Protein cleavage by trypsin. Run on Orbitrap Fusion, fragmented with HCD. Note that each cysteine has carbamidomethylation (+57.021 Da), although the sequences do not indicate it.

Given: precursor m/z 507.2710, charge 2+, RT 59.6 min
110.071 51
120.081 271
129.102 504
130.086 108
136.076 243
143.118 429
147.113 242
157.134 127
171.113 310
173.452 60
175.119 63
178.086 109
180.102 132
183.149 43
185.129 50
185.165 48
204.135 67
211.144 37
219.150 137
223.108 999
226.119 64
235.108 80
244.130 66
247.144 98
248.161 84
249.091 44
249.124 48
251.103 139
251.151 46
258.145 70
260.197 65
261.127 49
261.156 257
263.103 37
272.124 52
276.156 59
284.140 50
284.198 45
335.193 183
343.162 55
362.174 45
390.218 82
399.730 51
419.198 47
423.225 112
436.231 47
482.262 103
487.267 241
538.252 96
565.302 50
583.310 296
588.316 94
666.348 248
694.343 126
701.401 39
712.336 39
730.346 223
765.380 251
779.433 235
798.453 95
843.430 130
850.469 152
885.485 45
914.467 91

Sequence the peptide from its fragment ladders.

Charge 2+ and m/z 507.2710 put the neutral mass of the precursor at 1012.527 Da.

y ions read from the C-terminal end; the starting point is water plus a proton (19.018):
y1 147.113: +128.095 = K
y2 248.161: +101.048 = T
y3 335.193: +87.032 = S
y4 482.262: +147.069 = F
y5 583.310: +101.048 = T
y6 730.346: +147.036 = M(+15.99)
y7 843.430: +113.084 = L/I
y8 914.467: +71.037 = A
What remains between the final y ion and the whole peptide (MH+)? 99.07 = V

The b ions, taken from the N-terminus, build up from a proton (1.007):
b2 171.113: +170.106 = tentatively A + V, or G + L/I, order unknown
b3 284.198: +113.085 = L/I

The peptide in the match is VALM(+15.99)TFSTK, at 1012.526 Da by calculation. Telling L from I takes more than these masses.

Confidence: 0.99
Explained peaks: 120.081 imm. F, 129.102 y1-H2O, 130.086 y1-NH3, 143.118 a2, 147.113 y1, 171.113 b2, 248.161 y2, 284.198 b3, 335.193 y3, 362.174 int. LM(+15.99)T, 482.262 y4, 565.302 y5-H2O, 583.310 y5, 666.348 y6-CH4SO, 712.336 y6-H2O, 730.346 y6, 779.433 y7-CH4SO, 843.430 y7, 850.469 y8-CH4SO, 914.467 y8
Probable co-eluting peptide: SYAGVDFEK/2 at m/z 508.24, with 251.103 b2, 276.156 y2, 423.225 y3, 538.252 y4, 694.343 y6, 765.380 y7